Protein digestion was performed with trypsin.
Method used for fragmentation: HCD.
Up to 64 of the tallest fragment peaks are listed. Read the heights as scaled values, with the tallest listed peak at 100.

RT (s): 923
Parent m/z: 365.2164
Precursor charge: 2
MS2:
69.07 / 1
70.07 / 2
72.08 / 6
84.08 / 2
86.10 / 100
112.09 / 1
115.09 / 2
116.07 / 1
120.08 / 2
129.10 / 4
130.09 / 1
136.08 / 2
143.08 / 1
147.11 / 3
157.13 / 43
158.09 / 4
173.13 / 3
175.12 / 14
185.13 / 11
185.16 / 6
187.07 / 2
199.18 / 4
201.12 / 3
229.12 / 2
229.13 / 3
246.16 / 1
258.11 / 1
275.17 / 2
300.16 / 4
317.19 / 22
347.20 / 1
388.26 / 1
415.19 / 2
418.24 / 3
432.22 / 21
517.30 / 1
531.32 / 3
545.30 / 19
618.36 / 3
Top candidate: ALIDAAR (99%)
Modified residues: none | Theoretical neutral mass: 728.4181 Da | Error: +0.2 ppm | Intensity explained: 83% | Neutral mass: 728.418 Da
Annotation:
| m/z | ion |
|---|---|
| 175.12 | y1 |
| 246.16 | y2 |
| 317.19 | y3 |
| 432.22 | y4 |
| 545.30 | y5 |
| 185.13 | b2 |
| 158.09 | y1-NH3 |
| 229.13 | y2-NH3 |
| 415.19 | y4-NH3 |
| 157.13 | a2 |
| 115.09 | internal-AA-CO |
| 143.08 | internal-AA |
| 187.07 | internal-DA |
| 201.12 | internal-ID-CO |
| 229.12 | internal-ID |
| 258.11 | internal-DAA |
| 300.16 | internal-IDA |
| 86.10 | imm L/I |
| 112.09 | imm R-NH3 |